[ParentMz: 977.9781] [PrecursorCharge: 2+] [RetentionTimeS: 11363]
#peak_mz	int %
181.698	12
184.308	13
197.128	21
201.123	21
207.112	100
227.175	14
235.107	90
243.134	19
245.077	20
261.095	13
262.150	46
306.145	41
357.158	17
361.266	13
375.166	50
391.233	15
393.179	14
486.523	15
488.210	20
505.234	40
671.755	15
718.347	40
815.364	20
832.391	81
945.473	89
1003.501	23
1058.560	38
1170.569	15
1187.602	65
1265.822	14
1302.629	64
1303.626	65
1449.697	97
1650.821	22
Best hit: SFASLFDEILNNVNESR (0.99)
Mods: none
Calculated mass: 1953.9432 Da
Mass error: -0.8 ppm
Cleavages seen: 12 of 16
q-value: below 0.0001
Protein match: Type I restriction system specificity protein (hsdS-1, Q8KEK9)
Precursor neutral mass: 1953.942 Da
Interpreted peaks: 207.112 a2 | 1449.697 y12 | 235.107 b2 | 945.473 y8 | 832.391 y7 | 1303.626 y11 iso1 | 1187.602 y10 | 1302.629 y11 | 375.166 b4-H2O | 262.150 y2 | 306.145 b3 | 505.234 y4 | 718.347 y6 | 1058.560 y9 | 201.123 internal SL | 245.077 internal DE | 488.210 y4-NH3 | 815.364 y7-NH3 | 243.134 internal EI | 1170.569 y10-NH3 | 227.175 internal IL | 393.179 b4

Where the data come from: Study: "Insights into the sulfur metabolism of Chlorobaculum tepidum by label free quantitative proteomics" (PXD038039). Organism: Chlorobaculum tepidum TLS. Sample details: material: whole cell lysate; time: 20 hours post incubation. Digestion of the proteins employed trypsin. The data were collected using HCD fragmentation.